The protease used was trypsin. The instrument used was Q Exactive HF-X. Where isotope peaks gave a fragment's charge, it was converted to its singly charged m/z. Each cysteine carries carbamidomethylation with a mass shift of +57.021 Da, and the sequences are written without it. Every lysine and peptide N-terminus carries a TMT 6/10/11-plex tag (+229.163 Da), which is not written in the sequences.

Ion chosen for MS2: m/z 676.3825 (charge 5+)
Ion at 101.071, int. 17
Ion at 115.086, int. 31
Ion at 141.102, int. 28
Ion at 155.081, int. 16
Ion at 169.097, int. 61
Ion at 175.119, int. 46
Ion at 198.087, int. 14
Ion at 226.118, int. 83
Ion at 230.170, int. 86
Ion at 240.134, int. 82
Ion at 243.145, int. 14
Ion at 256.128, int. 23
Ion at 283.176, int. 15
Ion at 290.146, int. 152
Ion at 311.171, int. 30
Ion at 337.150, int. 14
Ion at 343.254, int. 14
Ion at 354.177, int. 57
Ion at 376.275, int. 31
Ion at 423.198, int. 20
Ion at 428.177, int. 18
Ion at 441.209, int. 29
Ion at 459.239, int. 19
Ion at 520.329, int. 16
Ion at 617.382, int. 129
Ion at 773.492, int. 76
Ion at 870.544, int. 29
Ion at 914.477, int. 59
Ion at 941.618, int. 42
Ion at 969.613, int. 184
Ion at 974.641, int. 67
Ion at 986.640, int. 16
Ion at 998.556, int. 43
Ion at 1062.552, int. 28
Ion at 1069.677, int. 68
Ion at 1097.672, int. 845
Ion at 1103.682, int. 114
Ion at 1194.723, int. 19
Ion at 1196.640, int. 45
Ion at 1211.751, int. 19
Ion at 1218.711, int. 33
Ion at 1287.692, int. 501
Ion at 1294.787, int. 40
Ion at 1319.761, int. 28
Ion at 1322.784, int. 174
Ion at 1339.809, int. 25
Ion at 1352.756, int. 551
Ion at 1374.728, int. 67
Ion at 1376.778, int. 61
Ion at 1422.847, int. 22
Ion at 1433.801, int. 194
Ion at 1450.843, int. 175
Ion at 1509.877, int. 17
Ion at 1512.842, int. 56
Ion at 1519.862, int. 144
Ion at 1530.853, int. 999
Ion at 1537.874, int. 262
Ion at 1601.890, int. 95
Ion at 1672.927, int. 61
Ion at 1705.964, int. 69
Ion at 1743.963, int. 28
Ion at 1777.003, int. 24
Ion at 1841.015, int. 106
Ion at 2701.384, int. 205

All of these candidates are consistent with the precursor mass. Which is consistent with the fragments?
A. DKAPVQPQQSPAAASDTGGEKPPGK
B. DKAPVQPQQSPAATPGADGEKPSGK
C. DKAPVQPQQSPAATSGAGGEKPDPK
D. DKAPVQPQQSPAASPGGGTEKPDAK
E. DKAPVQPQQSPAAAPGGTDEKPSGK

Final answer: E, DKAPVQPQQSPAAAPGGTDEKPSGK.

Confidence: firm
Matched peaks:
101.071,immonium Q
141.102,internal AP-CO
155.081,internal PG
169.097,internal AP
226.118,internal QP
230.170,whole tag
240.134,internal PAA
256.128,internal SPA
311.171,internal PAAA
354.177,internal QPQ
376.275,y1
428.177,internal PGGTD
441.209,internal PQQS
520.329,y3
617.382,y4
773.492,b3
870.544,b4
941.618,a5
969.613,b5
974.641,y5
1069.677,a6
1097.672,b6
1103.682,y6
1194.723,b7
1196.640,y20-NH3++
1218.711,y7
1294.787,a8
1319.761,y8
1322.784,b8
1376.778,y9
1422.847,a9
1433.801,y10
1450.843,b9
1509.877,a10
1512.842,y11-H2O
1519.862,b10-H2O
1530.853,y11
1537.874,b10
1601.890,y12
1672.927,y13
1705.964,b12
1743.963,y14
1777.003,b13
1841.015,y15